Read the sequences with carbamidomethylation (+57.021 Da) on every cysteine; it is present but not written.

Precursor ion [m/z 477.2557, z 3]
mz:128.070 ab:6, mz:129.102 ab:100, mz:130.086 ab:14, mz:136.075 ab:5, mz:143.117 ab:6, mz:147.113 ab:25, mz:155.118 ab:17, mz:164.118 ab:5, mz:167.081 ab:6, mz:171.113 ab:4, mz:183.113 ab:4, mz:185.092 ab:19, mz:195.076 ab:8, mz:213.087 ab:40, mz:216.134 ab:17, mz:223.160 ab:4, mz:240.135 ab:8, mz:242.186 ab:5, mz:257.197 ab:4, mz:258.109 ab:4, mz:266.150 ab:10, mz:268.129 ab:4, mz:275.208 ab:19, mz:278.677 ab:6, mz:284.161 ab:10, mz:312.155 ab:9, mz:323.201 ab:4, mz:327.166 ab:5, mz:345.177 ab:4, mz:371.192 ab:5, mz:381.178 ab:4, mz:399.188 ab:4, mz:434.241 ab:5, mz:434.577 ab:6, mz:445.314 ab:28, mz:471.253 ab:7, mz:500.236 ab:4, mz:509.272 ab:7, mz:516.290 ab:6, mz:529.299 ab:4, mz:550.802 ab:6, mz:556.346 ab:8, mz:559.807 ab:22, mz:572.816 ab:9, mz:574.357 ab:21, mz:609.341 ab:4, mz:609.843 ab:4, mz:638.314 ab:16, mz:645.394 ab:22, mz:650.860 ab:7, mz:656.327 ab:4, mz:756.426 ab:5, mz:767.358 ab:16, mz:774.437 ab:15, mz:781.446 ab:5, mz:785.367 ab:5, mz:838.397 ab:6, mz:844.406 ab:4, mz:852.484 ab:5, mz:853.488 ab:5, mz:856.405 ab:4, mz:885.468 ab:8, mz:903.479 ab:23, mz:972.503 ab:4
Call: (+26)-EGVSKEEAEGLKK
Est. probability: 0.90
Explained intensity: 83%; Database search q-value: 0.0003; Protein: Large ribosomal subunit protein bL12 (rplL, A5FIJ2)
Assignments:
128.070	a1
129.102	y1-H2O
130.086	y1-NH3
143.117	int GL-CO
147.113	y1
171.113	int GL
185.092	a2
195.076	b2-H2O
213.087	b2
216.134	int SK
223.160	y4^2
242.186	int LK
257.197	y2-H2O
258.109	int AEG
275.208	y2
278.677	y5-H2O^2
284.161	a3
312.155	b3
323.201	y6^2
327.166	int SKE-H2O
345.177	int SKE
371.192	a4
381.178	b4-H2O
399.188	b4
445.314	y4
471.253	p-H2O^3
509.272	b5-H2O
516.290	y9^2
550.802	y10-H2O^2
556.346	y5-H2O
559.807	y10^2
574.357	y5
609.341	y11^2
609.843	y11^2 iso1
638.314	b6-H2O
645.394	y6
656.327	b6
756.426	y7-H2O
767.358	b7-H2O
774.437	y7
785.367	b7
838.397	b8-H2O
856.405	b8
885.468	y8-H2O
903.479	y8

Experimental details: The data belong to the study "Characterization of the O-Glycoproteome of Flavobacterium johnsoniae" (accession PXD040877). Sample from Flavobacterium johnsoniae UW101. Peptides were produced with trypsin as the protease. Run on Orbitrap Fusion Lumos.